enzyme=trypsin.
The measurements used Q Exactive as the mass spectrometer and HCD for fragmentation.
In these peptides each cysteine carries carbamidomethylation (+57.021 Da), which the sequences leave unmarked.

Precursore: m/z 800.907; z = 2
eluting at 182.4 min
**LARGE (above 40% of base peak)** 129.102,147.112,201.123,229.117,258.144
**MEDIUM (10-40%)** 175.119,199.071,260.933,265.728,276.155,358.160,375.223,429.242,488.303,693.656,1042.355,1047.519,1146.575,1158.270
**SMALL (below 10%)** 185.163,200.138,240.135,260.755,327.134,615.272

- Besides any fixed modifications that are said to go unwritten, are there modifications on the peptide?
  Yes - cyclisation to pyroglutamate on the N-terminus.

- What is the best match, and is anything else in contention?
  (pyro)-QAGSKVEDVSELVEK, 99%

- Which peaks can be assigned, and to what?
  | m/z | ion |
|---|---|
| 129.102 | y1-H2O |
| 147.112 | y1 |
| 258.144 | y2-H2O |
| 276.155 | y2 |
| 327.134 | b4 |
| 375.223 | y3 |
| 488.303 | y4 |
| 1047.519 | y9 |
| 1146.575 | y10 |

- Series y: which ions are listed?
  y1, y2, y3, y4, y9 and y10.